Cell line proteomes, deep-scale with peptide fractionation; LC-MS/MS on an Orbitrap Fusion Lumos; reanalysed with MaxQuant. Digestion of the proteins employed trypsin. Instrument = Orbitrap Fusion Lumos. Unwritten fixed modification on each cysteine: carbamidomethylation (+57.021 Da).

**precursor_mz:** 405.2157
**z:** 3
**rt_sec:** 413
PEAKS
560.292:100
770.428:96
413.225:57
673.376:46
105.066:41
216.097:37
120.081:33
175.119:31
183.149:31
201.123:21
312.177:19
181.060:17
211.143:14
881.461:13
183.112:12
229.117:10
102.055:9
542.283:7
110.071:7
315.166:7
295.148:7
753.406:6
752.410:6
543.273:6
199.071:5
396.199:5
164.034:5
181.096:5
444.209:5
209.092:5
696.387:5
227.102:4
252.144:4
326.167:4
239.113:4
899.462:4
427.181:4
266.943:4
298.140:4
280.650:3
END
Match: SQVEPLFTHR (prob. 0.99)
Modified residues: none; Chemical formula: C54H84N16O16; Monoisotopic mass: 1212.6251 Da; Precursor error: +0.1 ppm; Matched intensity: 84%; Bond coverage: 8 of 9; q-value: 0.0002; Precursor neutral mass: 1212.625 Da
Fragment annotation: 102.055 imm(E) | 110.071 imm(H) | 120.081 imm(F) | 175.119 y1 | 183.149 int. PL-CO | 199.071 b2-NH3 | 201.123 int. VE-CO | 209.092 int. EP-H2O | 211.143 int. PL | 216.097 b2 | 227.102 int. EP | 229.117 int. VE | 239.113 int. TH | 280.650 y4++ | 295.148 y2-NH3 | 298.140 b3-NH3 | 312.177 y2 | 315.166 b3 | 396.199 y3-NH3 | 413.225 y3 | 427.181 b4-NH3 | 444.209 b4 | 542.283 y4-H2O | 560.292 y4 | 673.376 y5 | 753.406 y6-NH3 | 770.428 y6 | 881.461 y7-H2O